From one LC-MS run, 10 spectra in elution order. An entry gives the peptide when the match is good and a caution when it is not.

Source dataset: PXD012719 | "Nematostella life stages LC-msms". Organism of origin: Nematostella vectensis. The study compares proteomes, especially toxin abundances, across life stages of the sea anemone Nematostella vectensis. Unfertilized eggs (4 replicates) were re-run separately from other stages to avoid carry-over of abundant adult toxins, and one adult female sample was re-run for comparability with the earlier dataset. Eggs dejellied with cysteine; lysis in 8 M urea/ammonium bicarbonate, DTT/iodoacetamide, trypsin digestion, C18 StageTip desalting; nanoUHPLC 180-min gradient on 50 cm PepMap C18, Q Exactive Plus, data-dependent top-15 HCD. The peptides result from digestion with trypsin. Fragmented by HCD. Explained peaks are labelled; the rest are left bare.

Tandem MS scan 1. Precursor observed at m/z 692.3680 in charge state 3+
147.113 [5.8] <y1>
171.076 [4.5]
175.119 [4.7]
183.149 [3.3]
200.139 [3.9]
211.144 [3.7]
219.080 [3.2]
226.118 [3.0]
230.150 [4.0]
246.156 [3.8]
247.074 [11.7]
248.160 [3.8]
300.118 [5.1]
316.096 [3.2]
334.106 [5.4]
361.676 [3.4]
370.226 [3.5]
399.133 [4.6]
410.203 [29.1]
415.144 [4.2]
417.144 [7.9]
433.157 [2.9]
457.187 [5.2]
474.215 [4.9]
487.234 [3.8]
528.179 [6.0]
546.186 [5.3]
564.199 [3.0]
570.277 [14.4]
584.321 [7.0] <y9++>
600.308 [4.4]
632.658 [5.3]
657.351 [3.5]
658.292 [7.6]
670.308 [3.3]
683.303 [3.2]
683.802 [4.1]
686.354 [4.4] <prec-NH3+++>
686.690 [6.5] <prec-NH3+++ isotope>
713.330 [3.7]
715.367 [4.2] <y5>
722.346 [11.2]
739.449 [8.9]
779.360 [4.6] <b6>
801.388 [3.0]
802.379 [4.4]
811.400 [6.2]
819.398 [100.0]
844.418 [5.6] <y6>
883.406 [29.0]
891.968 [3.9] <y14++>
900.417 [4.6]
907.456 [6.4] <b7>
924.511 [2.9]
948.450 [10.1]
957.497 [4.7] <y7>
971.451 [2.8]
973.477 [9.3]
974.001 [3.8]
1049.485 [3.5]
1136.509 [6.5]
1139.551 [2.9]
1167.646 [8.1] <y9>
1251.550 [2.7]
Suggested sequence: KYEEQTKPLIEYYNKK with an M+1 precursor
Confidence in the match: probable
Neutral mass: 2074.082 Da (M+1 peak)

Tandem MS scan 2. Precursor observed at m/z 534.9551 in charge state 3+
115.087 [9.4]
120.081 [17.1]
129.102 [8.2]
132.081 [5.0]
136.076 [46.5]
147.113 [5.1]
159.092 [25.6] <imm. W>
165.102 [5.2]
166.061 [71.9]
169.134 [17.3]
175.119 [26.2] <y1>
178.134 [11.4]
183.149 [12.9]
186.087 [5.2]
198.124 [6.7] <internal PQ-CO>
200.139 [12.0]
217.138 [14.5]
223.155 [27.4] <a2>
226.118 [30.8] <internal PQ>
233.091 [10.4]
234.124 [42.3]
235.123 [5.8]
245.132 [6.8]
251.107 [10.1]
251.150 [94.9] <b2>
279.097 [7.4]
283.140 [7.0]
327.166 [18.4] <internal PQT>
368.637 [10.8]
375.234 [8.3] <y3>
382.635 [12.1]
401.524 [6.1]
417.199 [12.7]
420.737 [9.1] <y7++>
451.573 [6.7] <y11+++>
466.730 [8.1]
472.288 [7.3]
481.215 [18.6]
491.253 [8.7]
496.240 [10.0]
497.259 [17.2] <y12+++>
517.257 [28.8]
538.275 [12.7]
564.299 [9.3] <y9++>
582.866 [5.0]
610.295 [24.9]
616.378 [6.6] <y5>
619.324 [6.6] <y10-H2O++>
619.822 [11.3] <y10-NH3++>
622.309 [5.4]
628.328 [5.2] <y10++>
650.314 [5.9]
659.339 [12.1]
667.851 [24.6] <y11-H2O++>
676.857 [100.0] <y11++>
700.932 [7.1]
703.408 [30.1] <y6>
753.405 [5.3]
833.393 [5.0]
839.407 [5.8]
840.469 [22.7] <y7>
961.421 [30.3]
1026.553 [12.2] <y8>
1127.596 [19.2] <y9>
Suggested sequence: IHPQTWHSQISLR
Confidence in the match: favoured
Neutral mass: 1601.843 Da

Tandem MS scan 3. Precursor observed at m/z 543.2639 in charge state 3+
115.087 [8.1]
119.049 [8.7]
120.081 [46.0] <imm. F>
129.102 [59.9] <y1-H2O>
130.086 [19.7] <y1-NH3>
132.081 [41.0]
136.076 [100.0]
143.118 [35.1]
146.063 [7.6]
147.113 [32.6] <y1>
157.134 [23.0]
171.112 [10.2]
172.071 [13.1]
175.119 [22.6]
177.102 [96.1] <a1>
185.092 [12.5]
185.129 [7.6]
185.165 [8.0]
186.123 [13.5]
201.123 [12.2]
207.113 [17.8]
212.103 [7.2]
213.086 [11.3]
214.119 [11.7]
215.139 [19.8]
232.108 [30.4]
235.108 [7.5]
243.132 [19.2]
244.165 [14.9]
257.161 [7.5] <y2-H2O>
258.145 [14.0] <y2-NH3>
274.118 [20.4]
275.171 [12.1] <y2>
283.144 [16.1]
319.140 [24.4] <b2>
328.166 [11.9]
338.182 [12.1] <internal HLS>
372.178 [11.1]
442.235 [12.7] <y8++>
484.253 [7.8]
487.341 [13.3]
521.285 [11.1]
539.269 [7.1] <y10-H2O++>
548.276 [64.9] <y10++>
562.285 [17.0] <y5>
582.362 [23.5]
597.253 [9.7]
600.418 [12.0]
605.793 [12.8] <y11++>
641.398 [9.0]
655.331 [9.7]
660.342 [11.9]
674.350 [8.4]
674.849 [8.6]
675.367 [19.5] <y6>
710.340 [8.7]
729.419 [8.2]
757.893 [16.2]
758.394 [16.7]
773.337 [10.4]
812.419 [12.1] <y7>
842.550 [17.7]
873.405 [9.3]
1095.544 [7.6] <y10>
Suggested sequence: (cam)-FNVDPDAHLSAEQK
Confidence in the match: favoured
Neutral mass: 1626.770 Da

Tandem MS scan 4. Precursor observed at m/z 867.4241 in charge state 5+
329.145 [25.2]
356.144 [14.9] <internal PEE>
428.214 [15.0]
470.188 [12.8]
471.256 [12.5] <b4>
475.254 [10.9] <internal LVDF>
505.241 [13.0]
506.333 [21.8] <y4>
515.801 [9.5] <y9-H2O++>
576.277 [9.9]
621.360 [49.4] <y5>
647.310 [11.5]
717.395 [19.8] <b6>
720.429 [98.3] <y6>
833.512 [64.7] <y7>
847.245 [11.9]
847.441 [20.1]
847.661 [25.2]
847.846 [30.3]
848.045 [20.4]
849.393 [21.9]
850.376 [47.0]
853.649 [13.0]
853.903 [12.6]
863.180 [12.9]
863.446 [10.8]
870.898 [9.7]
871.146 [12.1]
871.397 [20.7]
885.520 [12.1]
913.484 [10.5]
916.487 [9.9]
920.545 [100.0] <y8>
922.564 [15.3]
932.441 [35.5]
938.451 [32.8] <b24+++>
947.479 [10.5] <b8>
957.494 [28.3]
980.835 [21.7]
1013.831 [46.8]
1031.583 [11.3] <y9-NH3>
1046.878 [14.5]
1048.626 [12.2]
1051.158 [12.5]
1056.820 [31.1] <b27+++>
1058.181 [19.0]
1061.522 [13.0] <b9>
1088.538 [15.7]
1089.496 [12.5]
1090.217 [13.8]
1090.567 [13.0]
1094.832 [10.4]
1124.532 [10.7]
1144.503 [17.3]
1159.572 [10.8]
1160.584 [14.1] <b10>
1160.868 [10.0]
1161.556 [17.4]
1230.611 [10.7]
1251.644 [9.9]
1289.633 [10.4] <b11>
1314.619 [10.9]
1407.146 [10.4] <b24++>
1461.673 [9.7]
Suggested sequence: KVQDFVTENVELC(cam)QPDKIHIC(cam)DGSPEEN(deam)QSLVDFLVK with an M+2 precursor
Confidence in the match: uncertain
Other contenders: KVQDFVTENVELC(cam)QPDKIHIC(cam)DGSPEENQSLVDFLVK with an M+3 precursor - outside chance; KVQDFVTENVELC(cam)QPDKIHIC(cam)DGSPEENQ(deam)SLVDFLVK with an M+2 precursor - outside chance; KVQDFVTENVELC(cam)Q(deam)PDKIHIC(cam)DGSPEENQSLVDFLVK with an M+2 precursor - outside chance
The extra dalton could be deamidation or an isotope peak.
Neutral mass: 4332.084 Da (M+2 peak)

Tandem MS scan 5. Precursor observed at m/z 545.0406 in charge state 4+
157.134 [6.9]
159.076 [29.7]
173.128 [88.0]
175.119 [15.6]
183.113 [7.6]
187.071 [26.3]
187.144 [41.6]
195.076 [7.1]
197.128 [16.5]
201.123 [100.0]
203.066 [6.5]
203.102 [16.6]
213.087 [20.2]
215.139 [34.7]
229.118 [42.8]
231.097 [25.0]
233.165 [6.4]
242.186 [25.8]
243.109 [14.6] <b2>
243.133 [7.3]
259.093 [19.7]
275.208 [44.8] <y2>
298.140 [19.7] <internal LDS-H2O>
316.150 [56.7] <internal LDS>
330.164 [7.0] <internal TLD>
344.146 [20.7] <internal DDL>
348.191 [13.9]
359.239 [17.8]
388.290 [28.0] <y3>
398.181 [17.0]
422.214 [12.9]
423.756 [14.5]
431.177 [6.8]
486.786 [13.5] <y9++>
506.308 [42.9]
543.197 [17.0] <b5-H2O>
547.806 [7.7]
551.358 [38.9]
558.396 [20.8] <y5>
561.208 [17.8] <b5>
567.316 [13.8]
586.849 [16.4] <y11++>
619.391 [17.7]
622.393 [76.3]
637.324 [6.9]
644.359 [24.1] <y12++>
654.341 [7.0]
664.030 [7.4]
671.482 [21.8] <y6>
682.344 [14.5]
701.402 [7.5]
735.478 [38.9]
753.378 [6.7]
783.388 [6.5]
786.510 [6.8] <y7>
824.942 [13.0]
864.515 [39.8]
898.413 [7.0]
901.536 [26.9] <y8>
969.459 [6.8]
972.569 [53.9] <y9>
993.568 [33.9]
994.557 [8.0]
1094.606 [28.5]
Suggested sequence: NQC(cam)GTITLDSLADDLGILKK with an M+2 precursor
Confidence in the match: secure
Neutral mass: 2176.133 Da (M+2 peak)

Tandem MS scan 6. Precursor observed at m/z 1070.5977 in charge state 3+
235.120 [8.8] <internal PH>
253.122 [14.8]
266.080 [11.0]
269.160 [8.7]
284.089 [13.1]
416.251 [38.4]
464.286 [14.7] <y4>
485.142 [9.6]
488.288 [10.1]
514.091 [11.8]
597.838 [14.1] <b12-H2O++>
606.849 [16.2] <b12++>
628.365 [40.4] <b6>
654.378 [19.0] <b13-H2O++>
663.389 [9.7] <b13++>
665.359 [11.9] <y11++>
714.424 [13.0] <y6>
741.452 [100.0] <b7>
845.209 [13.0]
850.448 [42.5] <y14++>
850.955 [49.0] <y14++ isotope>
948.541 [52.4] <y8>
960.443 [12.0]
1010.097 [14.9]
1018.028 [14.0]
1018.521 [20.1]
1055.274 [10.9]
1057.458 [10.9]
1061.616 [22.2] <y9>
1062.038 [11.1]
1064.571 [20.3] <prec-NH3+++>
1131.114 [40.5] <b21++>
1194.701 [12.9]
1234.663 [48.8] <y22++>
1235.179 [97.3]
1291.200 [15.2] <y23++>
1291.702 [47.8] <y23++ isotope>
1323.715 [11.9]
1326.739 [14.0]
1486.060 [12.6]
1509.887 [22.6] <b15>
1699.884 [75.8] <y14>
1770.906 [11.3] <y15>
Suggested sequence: KGELSILPSSVTLLAPC(cam)LHMLPHLHFGLK with an M+1 precursor
Confidence in the match: probable
Neutral mass: 3208.771 Da (M+1 peak)

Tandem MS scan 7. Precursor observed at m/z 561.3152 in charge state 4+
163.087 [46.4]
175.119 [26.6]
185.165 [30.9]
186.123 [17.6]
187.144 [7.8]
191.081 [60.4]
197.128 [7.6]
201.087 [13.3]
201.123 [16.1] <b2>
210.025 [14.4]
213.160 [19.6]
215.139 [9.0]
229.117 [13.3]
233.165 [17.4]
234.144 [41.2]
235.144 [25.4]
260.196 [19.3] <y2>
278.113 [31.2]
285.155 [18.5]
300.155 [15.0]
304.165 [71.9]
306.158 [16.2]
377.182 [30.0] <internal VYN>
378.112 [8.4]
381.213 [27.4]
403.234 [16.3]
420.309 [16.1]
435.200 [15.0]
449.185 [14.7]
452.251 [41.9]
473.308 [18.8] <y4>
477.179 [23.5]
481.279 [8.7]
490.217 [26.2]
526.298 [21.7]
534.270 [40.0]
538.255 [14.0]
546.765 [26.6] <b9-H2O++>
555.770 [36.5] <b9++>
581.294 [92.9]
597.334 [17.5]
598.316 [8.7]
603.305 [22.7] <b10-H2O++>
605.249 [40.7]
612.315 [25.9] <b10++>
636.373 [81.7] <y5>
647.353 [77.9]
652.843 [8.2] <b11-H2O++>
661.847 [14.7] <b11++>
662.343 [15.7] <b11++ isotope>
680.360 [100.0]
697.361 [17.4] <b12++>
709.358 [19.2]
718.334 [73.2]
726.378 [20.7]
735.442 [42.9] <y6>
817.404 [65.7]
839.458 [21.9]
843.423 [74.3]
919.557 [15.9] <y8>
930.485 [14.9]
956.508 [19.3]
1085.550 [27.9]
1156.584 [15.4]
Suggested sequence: ISKDHWNQTIVALVYNVLK with an M+1 precursor
Confidence in the match: secure
Neutral mass: 2241.232 Da (M+1 peak)

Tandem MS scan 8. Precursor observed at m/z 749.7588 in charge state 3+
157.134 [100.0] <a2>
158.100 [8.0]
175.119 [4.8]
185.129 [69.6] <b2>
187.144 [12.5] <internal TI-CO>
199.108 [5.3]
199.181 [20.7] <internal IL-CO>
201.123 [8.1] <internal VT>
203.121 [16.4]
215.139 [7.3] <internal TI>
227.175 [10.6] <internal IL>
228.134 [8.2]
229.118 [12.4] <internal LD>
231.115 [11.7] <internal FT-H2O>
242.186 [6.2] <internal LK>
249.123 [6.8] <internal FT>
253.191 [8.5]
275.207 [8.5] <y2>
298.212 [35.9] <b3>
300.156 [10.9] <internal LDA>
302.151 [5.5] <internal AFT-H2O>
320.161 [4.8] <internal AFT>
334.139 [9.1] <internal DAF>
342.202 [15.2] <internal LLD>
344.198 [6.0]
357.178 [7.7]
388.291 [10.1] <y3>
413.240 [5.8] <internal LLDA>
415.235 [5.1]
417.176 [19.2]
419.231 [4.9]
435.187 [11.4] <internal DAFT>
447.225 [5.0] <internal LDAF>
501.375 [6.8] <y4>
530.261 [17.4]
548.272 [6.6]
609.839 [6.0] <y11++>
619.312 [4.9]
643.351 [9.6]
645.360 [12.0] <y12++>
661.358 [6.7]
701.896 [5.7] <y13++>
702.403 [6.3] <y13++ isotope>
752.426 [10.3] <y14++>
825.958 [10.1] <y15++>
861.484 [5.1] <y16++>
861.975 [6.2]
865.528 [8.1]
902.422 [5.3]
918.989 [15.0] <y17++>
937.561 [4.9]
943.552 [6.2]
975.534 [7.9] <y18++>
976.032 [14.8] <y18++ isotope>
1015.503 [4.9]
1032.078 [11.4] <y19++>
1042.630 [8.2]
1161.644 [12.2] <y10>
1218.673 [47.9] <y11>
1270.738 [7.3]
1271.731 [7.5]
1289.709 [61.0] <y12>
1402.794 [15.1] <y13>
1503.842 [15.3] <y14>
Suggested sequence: AILLDAFTIAGSD(-h2o)EVTFILKK
Confidence in the match: uncertain
Other contenders: AILLDAFTIAGS(-h2o)DEVTFILKK - outside chance; AILLDAFTIAGSDEVT(-h2o)FILKK - outside chance
The fragments leave the site open.
Neutral mass: 2246.255 Da

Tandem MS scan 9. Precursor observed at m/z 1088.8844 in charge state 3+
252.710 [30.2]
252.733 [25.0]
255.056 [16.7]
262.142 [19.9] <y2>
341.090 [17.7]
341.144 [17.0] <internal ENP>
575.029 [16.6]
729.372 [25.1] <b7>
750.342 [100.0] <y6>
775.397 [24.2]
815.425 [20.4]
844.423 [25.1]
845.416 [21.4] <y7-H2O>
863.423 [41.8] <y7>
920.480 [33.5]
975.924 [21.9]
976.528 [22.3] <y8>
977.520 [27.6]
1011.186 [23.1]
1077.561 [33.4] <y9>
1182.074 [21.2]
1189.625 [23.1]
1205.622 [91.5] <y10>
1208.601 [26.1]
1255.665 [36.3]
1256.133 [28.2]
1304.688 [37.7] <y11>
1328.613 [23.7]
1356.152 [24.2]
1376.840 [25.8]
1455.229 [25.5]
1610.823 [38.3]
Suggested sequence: IKSGDVENPENLQDLTGFVQTLLTQMQDK with an M+3 precursor
Confidence in the match: probable
Neutral mass: 3263.631 Da (M+3 peak)

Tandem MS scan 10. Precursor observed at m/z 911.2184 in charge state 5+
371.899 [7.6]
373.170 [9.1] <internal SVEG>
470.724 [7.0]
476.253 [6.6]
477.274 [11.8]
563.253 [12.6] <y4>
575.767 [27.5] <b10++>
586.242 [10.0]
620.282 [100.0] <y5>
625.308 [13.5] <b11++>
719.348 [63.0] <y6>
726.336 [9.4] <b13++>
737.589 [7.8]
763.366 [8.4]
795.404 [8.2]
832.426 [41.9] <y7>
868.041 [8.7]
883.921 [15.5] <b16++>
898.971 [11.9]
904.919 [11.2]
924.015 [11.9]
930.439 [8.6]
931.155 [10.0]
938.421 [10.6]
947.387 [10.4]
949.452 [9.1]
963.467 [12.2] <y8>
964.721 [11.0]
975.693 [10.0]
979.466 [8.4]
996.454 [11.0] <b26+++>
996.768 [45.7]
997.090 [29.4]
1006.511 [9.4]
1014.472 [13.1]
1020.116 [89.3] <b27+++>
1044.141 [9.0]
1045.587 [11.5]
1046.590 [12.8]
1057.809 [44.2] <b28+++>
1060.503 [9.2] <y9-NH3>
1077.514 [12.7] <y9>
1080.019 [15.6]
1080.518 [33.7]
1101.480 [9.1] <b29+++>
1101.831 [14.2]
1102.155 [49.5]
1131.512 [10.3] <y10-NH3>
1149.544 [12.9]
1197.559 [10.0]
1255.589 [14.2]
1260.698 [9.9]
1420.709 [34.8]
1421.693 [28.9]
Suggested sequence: VRDDDMPLAHVAMSVEGC(cam)GWTHPDYFALMVANMLVGSWDR with an M+3 precursor
Confidence in the match: favoured
Other contenders: VRDDDMPLAHVAMSVEGC(cam)GWTHPDYFALMVAN(deam)MLVGSWDR with an M+2 precursor - outside chance
The extra dalton could be deamidation or an isotope peak.
Neutral mass: 4551.056 Da (M+3 peak)